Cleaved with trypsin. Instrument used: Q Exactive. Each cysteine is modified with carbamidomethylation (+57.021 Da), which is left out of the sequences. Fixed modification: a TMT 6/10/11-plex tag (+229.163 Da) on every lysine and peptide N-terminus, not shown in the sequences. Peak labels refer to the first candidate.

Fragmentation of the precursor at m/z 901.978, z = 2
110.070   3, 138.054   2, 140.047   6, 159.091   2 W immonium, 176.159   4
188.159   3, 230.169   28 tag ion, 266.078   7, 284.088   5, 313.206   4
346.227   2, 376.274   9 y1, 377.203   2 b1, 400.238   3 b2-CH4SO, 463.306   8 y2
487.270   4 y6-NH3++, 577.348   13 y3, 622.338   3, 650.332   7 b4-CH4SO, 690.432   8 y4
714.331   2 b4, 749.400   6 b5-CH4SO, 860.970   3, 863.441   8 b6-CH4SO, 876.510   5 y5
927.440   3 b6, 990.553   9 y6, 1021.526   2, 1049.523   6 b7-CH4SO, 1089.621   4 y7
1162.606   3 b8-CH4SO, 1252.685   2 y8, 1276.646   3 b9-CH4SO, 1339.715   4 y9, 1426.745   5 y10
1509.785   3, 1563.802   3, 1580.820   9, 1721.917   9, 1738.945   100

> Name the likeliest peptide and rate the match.
1) M[Oxidation]SSYVNWINSK (99%)

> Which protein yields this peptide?
Peptidase S1 domain-containing protein (NEMVEDRAFT_v1g83864, A7RJF4), residues 231 to 241.

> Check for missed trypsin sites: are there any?
There are none.

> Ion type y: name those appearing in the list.
y1, y2, y3, y4, y5, y6, y7, y8, y9 and y10.